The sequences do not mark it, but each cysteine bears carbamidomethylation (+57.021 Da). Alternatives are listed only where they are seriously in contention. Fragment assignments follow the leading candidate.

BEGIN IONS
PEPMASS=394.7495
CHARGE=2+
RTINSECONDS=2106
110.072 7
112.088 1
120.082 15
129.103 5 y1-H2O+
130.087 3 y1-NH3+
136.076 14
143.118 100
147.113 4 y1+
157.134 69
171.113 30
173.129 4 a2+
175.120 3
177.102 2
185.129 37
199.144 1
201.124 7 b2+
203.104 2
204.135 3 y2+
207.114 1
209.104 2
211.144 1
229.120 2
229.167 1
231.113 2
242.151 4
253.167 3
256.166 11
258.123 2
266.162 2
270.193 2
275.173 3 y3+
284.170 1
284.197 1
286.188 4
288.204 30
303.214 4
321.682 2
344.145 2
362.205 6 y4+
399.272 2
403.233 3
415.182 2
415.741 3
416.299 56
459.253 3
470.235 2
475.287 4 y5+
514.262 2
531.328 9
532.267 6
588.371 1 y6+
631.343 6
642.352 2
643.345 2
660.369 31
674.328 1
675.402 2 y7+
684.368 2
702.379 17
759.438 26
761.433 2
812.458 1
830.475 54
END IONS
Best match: LSIISAGK
Confidence: 0.90
Calculated mass: 787.4804 Da; Matched intensity: 7%; Cleavages seen: 7 of 7; Residues whose order the peaks leave open: none
Looks chimeric with: AVAIAVEDIRK, 3+, precursor 395.57. Ions: 171.113 b2+, 242.151 b3+, 303.214 y2+, 416.299 y3+, 531.328 y4+, 660.369 y5+, 759.438 y6+, 830.475 y7+

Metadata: The proteins had been digested by trypsin. Recorded on Q Exactive.